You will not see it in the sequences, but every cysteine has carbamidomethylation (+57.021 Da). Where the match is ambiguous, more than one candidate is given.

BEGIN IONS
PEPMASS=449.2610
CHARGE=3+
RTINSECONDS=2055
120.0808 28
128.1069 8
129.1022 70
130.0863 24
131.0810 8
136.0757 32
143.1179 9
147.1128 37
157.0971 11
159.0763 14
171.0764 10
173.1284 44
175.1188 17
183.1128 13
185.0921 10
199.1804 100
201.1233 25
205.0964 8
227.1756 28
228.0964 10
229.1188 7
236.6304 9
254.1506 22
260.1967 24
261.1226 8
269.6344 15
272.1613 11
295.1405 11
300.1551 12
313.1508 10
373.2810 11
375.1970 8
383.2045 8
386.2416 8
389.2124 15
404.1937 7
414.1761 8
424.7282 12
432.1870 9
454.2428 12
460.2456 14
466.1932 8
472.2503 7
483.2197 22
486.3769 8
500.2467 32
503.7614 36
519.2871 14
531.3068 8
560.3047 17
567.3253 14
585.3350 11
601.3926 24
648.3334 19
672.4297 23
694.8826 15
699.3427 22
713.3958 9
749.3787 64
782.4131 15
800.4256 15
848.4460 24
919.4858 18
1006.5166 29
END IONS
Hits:
1) LIISAVTESKER (very strong)
Elemental formula: C58H104N16O20
Precursor error: -0.1 ppm
Matched intensity: 36%
Cleavages seen: 8 of 11
Order taken from the database: S9-E11
Assignments:
175.1188 → y1
199.1804 → a2
227.1756 → b2
254.1506 → int ISA-H2O
272.1613 → int ISA
375.1970 → y6^2
424.7282 → y7^2
460.2456 → y8^2
503.7614 → y9^2
519.2871 → y4
560.3047 → y10^2
648.3334 → y5
749.3787 → y6
848.4460 → y7
919.4858 → y8
1006.5166 → y9

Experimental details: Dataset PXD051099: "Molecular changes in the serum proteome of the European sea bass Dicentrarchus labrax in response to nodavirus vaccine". Sample from Dicentrarchus labrax. Serum proteins run briefly into SDS-PAGE, excised as a single band, trypsin digested; peptides separated by reverse-phase nanoLC (Vanquish Neo) and analysed label-free on an Orbitrap Exploris 480. The sample: material: blood serum. The protein sample was treated with trypsin for digestion. The instrument used was Orbitrap Exploris 480.